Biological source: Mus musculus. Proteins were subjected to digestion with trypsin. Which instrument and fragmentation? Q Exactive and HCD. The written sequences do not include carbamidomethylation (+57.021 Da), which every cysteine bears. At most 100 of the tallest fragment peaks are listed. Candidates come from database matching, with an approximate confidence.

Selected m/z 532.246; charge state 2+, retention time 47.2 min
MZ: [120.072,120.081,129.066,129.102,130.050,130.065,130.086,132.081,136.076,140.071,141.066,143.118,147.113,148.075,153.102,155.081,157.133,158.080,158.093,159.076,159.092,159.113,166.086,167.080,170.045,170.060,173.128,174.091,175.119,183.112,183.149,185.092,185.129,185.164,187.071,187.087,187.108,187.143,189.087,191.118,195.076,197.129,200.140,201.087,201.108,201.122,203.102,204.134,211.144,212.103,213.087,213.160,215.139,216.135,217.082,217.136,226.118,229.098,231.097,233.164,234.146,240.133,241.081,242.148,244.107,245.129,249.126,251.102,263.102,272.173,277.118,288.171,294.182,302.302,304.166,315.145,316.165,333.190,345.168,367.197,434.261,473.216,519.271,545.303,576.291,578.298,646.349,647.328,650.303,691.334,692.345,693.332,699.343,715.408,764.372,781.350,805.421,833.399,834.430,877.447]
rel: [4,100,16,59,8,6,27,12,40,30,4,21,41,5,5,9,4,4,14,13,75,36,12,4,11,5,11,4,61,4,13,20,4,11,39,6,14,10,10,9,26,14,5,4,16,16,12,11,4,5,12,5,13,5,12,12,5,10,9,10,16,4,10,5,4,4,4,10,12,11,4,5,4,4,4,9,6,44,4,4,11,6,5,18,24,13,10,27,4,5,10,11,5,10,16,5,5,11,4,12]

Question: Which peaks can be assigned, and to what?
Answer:
- y1+ +K, 147.113
- y2+ +W, 333.190
- y3+ +W, 519.271
- y4+ +G, 576.291
- y5+ +A, 647.328
- y7+ +GE, 833.399
- b2+ +ET, 231.097
- y1-H2O+, 129.102
- y1-NH3+, 130.086
- y2-NH3+, 316.165
- b2-H2O+, 213.087
- a2+, 203.102
- int(AGW), 315.145
- imm(W), 159.092

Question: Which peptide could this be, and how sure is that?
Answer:
#1 ETGEAGWWK - very high

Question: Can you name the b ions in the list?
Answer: b2.

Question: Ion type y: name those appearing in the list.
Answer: y1, y2, y3, y4, y5 and y7.

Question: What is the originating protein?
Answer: CD2-associated protein (Cd2ap, Q9JLQ0), residues 302 to 310.

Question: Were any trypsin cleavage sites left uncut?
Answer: Zero.